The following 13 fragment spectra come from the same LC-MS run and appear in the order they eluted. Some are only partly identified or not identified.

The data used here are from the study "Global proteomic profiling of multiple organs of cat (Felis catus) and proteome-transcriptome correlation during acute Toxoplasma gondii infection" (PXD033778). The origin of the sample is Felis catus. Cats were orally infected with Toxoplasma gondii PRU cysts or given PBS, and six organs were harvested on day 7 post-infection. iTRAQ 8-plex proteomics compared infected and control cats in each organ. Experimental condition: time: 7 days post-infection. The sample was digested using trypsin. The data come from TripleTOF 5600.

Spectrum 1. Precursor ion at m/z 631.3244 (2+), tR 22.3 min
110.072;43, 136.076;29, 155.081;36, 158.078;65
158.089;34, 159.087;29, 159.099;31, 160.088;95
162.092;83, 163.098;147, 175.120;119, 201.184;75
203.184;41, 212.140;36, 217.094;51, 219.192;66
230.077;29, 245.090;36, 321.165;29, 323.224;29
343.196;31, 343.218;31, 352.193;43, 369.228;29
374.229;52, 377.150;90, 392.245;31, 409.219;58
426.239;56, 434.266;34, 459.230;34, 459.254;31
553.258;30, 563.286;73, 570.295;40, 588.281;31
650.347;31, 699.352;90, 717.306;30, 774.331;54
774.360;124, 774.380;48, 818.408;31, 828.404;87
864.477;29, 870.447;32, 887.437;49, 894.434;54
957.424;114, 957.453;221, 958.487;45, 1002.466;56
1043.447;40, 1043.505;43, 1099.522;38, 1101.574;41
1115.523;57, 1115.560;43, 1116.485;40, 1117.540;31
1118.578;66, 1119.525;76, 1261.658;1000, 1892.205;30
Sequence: [+304.2054]-EESWGPPR
Confidence in the match: 90%
Mods: an iTRAQ 8-plex tag on the N-terminus | Share of listed intensity explained: 34% | Precursor neutral mass: 1260.634 Da | Stretches of unproven order: S3-W4
Annotation: {"175.120": "y1", "352.193": "y3-NH3", "369.228": "y3", "409.219": "y4-NH3", "426.239": "y4", "699.352": "y6", "818.408": "b4-H2O", "828.404": "y7", "1261.658": "precursor"}

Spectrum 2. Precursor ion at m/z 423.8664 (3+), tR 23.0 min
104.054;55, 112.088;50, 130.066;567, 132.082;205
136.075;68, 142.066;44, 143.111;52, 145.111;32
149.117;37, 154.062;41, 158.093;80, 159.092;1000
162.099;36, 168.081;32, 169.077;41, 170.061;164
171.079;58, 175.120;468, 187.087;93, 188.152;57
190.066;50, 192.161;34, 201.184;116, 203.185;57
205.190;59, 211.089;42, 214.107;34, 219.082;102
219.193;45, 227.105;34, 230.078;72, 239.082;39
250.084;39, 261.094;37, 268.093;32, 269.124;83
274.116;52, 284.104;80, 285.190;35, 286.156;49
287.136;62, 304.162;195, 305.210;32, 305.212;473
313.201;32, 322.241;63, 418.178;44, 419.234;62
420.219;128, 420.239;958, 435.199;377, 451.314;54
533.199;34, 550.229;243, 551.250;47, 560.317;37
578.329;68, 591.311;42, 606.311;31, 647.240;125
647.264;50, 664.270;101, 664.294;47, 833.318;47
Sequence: [+304.2054]-DWNDMER
Confidence in the match: 99%
Mods: an iTRAQ 8-plex tag on the N-terminus | Share of listed intensity explained: 59% | Precursor neutral mass: 1268.577 Da | Stretches of unproven order: none
Annotation: {"104.054": "Imm-M", "112.088": "Imm-R-NH3", "158.093": "y1-NH3", "159.092": "Imm-W", "175.120": "y1", "230.078": "internal-ND", "286.156": "y2-H2O", "287.136": "y2-NH3", "304.162": "y2", "305.212": "intact tag", "418.178": "y3-NH3", "420.239": "b1", "435.199": "y3", "533.199": "y4-NH3", "550.229": "y4", "578.329": "a2", "606.311": "b2", "647.240": "y5-NH3", "664.270": "y5", "833.318": "y6-NH3"}

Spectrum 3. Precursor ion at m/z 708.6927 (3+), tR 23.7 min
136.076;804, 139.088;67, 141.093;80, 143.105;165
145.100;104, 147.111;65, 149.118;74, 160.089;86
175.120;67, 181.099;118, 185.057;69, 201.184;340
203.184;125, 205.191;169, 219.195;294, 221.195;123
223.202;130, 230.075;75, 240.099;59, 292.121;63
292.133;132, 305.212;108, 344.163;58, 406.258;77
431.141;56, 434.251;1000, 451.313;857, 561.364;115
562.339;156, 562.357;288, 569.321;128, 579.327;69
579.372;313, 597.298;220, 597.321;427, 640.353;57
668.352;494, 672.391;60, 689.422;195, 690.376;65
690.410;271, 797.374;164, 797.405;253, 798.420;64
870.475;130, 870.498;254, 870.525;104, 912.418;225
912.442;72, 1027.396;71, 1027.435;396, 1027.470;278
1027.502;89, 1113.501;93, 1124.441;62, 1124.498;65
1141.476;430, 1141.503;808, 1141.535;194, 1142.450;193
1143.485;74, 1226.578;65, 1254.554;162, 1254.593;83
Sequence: [+304.2054]-EYAEDDNIYQQK[+304.2054]
Confidence in the match: 99%
Mods: an iTRAQ 8-plex tag on the N-terminus and an iTRAQ 8-plex tag on K12 | Share of listed intensity explained: 58% | Precursor neutral mass: 2123.056 Da | Stretches of unproven order: Y9-Q10
Annotation: {"136.076": "Imm-Y", "230.075": "internal-DN", "305.212": "intact tag", "406.258": "a1", "431.141": "internal-AEDD", "434.251": "b1", "451.313": "y1", "561.364": "y2-H2O", "562.357": "y2-NH3", "569.321": "a2", "579.372": "y2", "597.321": "b2", "640.353": "a3", "668.352": "b3", "689.422": "y3-H2O", "690.410": "y3-NH3", "797.405": "b4", "870.498": "y4", "912.418": "b5", "1027.470": "b6", "1113.501": "a7", "1141.503": "b7", "1226.578": "a8", "1254.593": "b8"}

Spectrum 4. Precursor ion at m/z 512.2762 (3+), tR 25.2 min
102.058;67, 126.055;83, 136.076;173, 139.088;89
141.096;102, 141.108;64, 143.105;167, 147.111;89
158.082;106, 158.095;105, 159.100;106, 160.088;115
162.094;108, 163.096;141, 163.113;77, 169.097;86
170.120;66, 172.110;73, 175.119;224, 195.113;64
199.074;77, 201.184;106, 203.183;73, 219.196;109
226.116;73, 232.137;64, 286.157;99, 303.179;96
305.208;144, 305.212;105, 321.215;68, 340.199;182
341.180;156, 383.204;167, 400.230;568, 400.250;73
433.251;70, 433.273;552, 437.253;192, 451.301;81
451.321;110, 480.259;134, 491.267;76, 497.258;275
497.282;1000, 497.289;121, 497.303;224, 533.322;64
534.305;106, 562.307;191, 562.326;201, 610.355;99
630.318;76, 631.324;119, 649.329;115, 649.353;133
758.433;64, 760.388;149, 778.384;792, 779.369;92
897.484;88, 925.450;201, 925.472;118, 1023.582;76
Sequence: [+304.2054]-QESEFLPPAGR
Confidence in the match: 99%
Mods: an iTRAQ 8-plex tag on the N-terminus | Share of listed intensity explained: 51% | Precursor neutral mass: 1533.807 Da | Stretches of unproven order: none
Annotation: {"158.095": "y1-NH3", "169.097": "internal-PA", "175.119": "y1", "195.113": "internal-PP", "226.116": "internal-PAG", "232.137": "y2", "286.157": "y3-NH3", "303.179": "y3", "305.212": "intact tag", "383.204": "y4-NH3", "400.230": "y4", "433.273": "b1", "480.259": "y5-NH3", "497.282": "y5", "562.307": "b2", "610.355": "y6", "631.324": "b3-H2O", "649.353": "b3", "760.388": "b4-H2O", "778.384": "b4", "925.450": "b5"}

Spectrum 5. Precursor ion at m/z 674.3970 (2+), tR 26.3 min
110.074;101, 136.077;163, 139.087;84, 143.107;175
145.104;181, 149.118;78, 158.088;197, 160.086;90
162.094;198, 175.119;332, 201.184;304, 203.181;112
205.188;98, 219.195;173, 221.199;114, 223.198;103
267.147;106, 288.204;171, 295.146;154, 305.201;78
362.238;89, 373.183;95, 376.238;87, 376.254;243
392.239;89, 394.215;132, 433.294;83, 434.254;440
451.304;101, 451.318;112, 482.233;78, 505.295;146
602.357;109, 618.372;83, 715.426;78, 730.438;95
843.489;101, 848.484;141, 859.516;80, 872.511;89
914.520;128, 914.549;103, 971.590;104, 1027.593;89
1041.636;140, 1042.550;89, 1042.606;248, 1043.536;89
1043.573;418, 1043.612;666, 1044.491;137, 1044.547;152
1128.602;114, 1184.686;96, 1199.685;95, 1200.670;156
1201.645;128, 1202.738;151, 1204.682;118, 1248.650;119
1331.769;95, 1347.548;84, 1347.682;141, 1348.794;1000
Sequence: [+304.2054]-EAIQLVNTR
Confidence in the match: 90%
Mods: an iTRAQ 8-plex tag on the N-terminus | Share of listed intensity explained: 15% | Precursor neutral mass: 1346.779 Da | Stretches of unproven order: V6-T8
Annotation: {"175.119": "y1", "373.183": "y3-NH3", "434.254": "b1", "505.295": "b2", "602.357": "y5", "618.372": "b3", "843.489": "y7", "859.516": "b5", "914.549": "y8"}

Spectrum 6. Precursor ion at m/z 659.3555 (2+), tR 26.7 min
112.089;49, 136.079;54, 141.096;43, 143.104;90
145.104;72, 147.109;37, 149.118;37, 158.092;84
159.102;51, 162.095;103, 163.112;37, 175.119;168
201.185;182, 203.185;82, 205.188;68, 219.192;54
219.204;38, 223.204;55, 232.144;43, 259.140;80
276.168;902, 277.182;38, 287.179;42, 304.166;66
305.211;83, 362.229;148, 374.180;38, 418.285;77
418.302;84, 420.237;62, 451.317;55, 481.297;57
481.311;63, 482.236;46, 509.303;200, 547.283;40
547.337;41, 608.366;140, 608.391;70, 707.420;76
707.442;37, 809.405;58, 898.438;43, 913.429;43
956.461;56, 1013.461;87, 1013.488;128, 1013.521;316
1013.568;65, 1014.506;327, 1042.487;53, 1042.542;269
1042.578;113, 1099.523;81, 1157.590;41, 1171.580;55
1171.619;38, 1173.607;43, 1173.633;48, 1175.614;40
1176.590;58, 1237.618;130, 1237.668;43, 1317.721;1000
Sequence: [+304.2054]-GFVVGYDTR
Confidence in the match: 99%
Mods: an iTRAQ 8-plex tag on the N-terminus | Share of listed intensity explained: 32% | Precursor neutral mass: 1316.696 Da | Stretches of unproven order: G5-D7
Annotation: {"158.092": "y1-NH3", "175.119": "y1", "259.140": "y2-NH3", "276.168": "y2", "305.211": "intact tag", "362.229": "b1", "481.311": "a2", "509.303": "b2", "608.366": "b3", "707.442": "b4", "809.405": "y7", "1042.542": "b7"}

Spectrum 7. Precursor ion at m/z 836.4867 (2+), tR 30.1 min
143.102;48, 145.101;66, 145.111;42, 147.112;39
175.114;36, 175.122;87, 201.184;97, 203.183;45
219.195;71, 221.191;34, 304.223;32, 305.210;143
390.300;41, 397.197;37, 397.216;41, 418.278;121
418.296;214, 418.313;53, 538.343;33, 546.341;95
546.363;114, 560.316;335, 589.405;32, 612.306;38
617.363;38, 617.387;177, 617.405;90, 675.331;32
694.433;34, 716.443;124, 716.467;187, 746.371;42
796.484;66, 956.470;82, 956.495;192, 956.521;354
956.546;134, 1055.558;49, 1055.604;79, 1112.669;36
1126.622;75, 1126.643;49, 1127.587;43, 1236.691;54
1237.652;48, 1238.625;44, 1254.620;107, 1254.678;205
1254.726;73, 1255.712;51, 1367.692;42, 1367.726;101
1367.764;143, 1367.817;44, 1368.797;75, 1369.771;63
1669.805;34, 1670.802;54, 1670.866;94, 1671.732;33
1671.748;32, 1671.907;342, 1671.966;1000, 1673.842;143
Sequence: [+304.2054]-IQAVPLADSQAVR
Confidence in the match: 99%
Mods: an iTRAQ 8-plex tag on the N-terminus | Share of listed intensity explained: 48% | Precursor neutral mass: 1670.959 Da | Stretches of unproven order: P5-L6, S9-V12
Annotation: {"175.122": "y1", "390.300": "a1", "418.296": "b1", "546.363": "b2", "560.316": "y5", "589.405": "a3", "617.387": "b3", "675.331": "y6", "716.467": "b4", "746.371": "y7", "796.484": "b5-NH3", "956.521": "y9", "1055.604": "y10", "1112.669": "b8", "1126.622": "y11", "1236.691": "y12-H2O", "1237.652": "y12-NH3", "1254.678": "y12", "1671.966": "precursor"}

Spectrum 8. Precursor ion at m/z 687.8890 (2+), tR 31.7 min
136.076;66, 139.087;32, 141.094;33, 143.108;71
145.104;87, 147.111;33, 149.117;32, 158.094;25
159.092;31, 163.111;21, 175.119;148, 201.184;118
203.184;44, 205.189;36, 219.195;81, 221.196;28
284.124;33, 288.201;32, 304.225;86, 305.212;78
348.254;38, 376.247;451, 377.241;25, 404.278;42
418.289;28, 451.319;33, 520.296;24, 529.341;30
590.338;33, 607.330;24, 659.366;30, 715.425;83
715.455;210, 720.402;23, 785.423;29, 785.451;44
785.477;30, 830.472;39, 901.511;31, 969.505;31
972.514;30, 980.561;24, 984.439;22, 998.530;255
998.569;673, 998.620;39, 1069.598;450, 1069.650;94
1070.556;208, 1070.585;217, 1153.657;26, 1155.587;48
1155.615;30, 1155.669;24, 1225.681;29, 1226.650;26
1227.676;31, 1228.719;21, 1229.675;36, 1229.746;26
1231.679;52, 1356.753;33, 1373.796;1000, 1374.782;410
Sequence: [+304.2054]-TNSILFYGR
Confidence in the match: 90%
Mods: an iTRAQ 8-plex tag on the N-terminus | Share of listed intensity explained: 7% | Precursor neutral mass: 1373.763 Da | Stretches of unproven order: L5-F6, Y7-G8
Annotation: {"136.076": "Imm-Y", "158.094": "y1-NH3", "175.119": "y1", "305.212": "intact tag", "520.296": "b2", "607.330": "b3", "720.402": "b4", "969.505": "y8", "980.561": "b6"}

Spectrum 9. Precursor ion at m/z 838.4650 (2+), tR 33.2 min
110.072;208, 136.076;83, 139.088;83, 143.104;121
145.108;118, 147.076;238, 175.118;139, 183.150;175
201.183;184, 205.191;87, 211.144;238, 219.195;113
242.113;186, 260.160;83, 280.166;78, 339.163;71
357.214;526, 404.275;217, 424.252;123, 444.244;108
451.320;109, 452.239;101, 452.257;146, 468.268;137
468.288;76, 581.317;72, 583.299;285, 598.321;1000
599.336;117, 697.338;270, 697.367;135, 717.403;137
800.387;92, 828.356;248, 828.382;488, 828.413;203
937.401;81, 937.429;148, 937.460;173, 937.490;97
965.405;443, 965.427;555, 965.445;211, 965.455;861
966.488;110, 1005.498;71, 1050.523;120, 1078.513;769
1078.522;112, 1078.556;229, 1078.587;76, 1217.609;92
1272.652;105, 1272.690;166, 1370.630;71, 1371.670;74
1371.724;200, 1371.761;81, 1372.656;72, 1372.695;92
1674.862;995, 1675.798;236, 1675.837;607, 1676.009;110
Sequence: [+304.2054]-VAAVGQEPQLFGR
Confidence in the match: 40%
Precursor neutral mass: 1674.915 Da
Annotation: {"175.118": "y1", "404.275": "b1", "717.403": "y6", "1272.652": "y12"}

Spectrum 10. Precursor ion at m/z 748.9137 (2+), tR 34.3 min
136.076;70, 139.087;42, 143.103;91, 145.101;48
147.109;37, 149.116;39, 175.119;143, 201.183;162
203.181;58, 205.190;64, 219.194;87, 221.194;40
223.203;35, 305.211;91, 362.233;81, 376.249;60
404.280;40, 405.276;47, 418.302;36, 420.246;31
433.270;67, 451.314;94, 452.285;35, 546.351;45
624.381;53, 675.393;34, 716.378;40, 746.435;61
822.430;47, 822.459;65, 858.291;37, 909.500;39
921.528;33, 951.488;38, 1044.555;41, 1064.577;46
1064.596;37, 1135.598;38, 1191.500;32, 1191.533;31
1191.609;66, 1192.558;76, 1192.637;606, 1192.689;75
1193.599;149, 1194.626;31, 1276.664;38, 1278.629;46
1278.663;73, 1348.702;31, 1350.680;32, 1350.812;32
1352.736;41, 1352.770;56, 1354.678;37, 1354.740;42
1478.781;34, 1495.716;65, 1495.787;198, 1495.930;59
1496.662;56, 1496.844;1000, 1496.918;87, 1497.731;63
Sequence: [+304.2054]-GALEAYVQSVR
Confidence in the match: 90%
Mods: an iTRAQ 8-plex tag on the N-terminus | Share of listed intensity explained: 36% | Precursor neutral mass: 1495.813 Da | Stretches of unproven order: V7-V10
Annotation: {"136.076": "Imm-Y", "175.119": "y1", "305.211": "intact tag", "362.233": "b1", "405.276": "a2", "433.270": "b2", "546.351": "b3", "675.393": "b4", "746.435": "b5", "822.459": "y7", "909.500": "b6", "951.488": "y8", "1064.577": "y9", "1135.598": "y10", "1496.844": "precursor"}

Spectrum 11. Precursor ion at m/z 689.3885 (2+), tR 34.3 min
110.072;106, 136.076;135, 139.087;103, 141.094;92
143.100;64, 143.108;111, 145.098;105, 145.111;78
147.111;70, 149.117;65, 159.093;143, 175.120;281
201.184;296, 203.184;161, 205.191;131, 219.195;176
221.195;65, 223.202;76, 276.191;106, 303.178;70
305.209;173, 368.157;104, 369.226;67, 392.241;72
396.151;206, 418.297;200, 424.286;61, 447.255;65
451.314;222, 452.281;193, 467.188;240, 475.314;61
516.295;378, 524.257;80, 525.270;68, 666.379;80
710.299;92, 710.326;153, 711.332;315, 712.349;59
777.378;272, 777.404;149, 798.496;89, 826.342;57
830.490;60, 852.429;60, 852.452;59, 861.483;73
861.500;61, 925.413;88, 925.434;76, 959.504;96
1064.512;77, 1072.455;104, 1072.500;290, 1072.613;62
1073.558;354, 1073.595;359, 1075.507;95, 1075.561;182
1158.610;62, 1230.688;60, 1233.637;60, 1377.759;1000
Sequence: [+42.0106]-TDHALSFLK[+304.2054]
Confidence in the match: 90%
Mods: acetylation on the N-terminus and an iTRAQ 8-plex tag on K9 | Share of listed intensity explained: 11% | Precursor neutral mass: 1376.762 Da | Stretches of unproven order: T1-H3, S6-L8
Annotation: {"110.072": "Imm-H", "368.157": "a3", "396.151": "b3", "451.314": "y1", "467.188": "b4", "798.496": "y4"}

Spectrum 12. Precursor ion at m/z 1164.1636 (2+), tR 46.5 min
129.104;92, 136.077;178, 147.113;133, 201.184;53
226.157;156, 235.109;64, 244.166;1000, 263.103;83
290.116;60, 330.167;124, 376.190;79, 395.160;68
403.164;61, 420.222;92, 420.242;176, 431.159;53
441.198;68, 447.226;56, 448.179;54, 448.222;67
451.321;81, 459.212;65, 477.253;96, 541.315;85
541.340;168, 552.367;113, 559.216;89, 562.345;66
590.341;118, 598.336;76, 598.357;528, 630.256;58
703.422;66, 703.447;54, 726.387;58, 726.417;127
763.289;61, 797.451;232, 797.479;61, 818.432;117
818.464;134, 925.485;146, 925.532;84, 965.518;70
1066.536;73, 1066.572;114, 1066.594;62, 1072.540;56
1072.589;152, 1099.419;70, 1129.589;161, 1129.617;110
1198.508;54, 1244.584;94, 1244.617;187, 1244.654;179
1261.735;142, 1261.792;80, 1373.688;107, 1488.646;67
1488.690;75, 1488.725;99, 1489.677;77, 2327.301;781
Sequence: [+304.2054]-DGIIDFTPGSELLITK[+304.2054]
Confidence in the match: 90%
Mods: an iTRAQ 8-plex tag on the N-terminus and an iTRAQ 8-plex tag on K16 | Share of listed intensity explained: 14% | Precursor neutral mass: 2326.313 Da | Stretches of unproven order: P8-I14
Annotation: {"420.242": "b1", "451.321": "y1", "477.253": "b2", "552.367": "y2", "562.345": "a3", "590.341": "b3", "703.422": "b4", "818.464": "b5", "965.518": "b6", "1066.572": "b7", "1261.792": "y9"}

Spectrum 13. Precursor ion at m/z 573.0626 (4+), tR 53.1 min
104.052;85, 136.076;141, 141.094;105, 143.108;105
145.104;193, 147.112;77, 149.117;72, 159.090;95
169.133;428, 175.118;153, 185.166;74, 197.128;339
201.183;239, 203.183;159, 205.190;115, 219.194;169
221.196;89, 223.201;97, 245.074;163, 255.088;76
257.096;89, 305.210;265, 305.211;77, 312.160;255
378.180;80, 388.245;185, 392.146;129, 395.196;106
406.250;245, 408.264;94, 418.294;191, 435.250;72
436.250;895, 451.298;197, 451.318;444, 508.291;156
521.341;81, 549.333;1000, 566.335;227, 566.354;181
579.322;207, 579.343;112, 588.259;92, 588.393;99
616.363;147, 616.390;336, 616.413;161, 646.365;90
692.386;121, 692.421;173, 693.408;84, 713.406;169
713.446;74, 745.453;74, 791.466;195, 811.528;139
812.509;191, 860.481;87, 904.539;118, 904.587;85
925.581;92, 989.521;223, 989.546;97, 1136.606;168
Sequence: [+304.2054]-MLPVDEFLPVMFDK[+304.2054]
Confidence in the match: 99%
Mods: an iTRAQ 8-plex tag on the N-terminus and an iTRAQ 8-plex tag on K14 | Share of listed intensity explained: 32% | Precursor neutral mass: 2288.221 Da | Stretches of unproven order: P3-V4, F7-M11
Annotation: {"104.052": "Imm-M", "305.211": "intact tag", "378.180": "internal-VMF", "392.146": "internal-DEF", "436.250": "b1", "451.318": "y1", "521.341": "a2", "549.333": "b2", "566.335": "y2", "588.259": "internal-PVDEF", "713.406": "y3", "745.453": "b4", "860.481": "b5", "989.521": "b6"}